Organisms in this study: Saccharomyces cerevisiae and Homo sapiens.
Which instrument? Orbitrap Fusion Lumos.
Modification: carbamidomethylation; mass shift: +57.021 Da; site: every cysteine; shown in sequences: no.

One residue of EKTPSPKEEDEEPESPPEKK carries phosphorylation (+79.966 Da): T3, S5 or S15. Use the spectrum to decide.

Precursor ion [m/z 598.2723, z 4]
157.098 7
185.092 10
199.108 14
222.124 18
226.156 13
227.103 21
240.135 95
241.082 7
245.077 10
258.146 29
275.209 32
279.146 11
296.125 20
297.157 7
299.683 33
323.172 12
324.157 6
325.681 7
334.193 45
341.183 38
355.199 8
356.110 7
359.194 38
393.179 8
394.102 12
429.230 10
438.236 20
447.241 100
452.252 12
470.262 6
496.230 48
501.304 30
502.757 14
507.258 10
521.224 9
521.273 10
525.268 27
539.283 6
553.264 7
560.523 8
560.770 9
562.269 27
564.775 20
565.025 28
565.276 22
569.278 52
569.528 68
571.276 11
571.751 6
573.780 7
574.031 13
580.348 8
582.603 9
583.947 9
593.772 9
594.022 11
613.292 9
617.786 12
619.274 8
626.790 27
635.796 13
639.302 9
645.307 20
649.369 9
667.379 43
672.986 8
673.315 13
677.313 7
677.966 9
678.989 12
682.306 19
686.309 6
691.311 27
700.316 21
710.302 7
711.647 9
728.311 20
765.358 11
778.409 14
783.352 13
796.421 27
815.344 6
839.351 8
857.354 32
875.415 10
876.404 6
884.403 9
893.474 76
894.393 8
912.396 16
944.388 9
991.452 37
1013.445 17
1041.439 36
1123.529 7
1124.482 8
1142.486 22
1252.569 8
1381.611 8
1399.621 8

Looking at y8++ at 496.230, b12++ at 700.316 and y8 at 991.452, the match is with S15, not with S5. b3 at 359.194, y8++ at 496.230 and y8 at 991.452: consistent with S15, not with T3. The modified residue is S15: EKTPSPKEEDEEPES[Phospho]PPEKK.

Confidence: 99%
Marked peaks: 275.209 (y2) | 501.304 (y4) | 299.683 (y5++) | 765.358 (y6) | 894.393 (y7) | 991.452 (y8) | 496.230 (y8++) | 677.966 (y17+++) | 711.647 (y18+++) | 258.146 (b2) | 359.194 (b3) | 571.276 (b10++) | 635.796 (b11++) | 1399.621 (b12) | 700.316 (b12++) | 580.348 (y5-H2O) | 667.379 (y6-H3PO4) | 334.193 (y6-H3PO4++) | 796.421 (y7-H3PO4) | 893.474 (y8-H3PO4) | 447.241 (y8-H3PO4++) | 875.415 (y15-H3PO4++) | 240.135 (b2-H2O) | 341.183 (b3-H2O) | 438.236 (b4-H2O) | 525.268 (b5-H2O) | 1123.529 (b10-H2O) | 562.269 (b10-H2O++) | 1252.569 (b11-H2O) | 626.790 (b11-H2O++) | 1381.611 (b12-H2O) | 691.311 (b12-H2O++) | 573.780 (precursor-H3PO4++++) | 593.772 (precursor-H2O++++) | 594.022 (precursor-NH3++++) | 157.098 (internal PS-CO) | 185.092 (internal PS) | 199.108 (internal TP) | 226.156 (internal PK) | 227.103 (internal EP) | 245.077 (internal ED) | 324.157 (internal PPE) | 355.199 (internal PKE) | 394.102 (internal PES[Phospho]) | 452.252 (internal PPEK) | 539.283 (internal PSPKE) | 728.311 (internal PKEEDE) | 574.031 (precursor-H3PO4++++ iso1)